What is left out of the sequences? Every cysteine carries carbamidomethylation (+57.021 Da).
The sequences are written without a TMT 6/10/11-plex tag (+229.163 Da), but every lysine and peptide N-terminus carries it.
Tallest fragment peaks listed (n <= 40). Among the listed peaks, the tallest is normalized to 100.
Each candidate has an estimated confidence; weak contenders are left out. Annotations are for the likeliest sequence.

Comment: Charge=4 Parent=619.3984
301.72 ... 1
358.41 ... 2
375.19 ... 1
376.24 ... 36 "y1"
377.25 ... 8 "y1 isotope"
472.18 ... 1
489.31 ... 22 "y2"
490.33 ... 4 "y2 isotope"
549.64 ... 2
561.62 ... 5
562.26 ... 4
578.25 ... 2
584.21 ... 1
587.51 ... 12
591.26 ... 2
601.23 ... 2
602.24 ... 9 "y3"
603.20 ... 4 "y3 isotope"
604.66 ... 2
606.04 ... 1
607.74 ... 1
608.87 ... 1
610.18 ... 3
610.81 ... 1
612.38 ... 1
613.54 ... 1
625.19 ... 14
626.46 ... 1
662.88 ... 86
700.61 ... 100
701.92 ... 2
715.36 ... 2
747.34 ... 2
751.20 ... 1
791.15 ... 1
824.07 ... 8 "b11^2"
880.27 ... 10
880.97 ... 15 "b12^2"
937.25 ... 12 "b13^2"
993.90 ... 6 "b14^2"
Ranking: {"YQPFKPLSIGGIIILK": "99%"}
Modifications: only the fixed ones
Chemical formula: C112[13C]12H203N22[15N]3O26
Precursor error: +0.0 ppm
Explained intensity: 32%
Cleavages seen: 5 of 15

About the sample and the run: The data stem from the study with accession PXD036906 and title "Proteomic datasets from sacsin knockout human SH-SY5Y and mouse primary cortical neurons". Sampled organism(s): Mus musculus. Cleaved with trypsin. Fragmentation method: CID. MS2 resolution: low (0.5 m/z tolerance).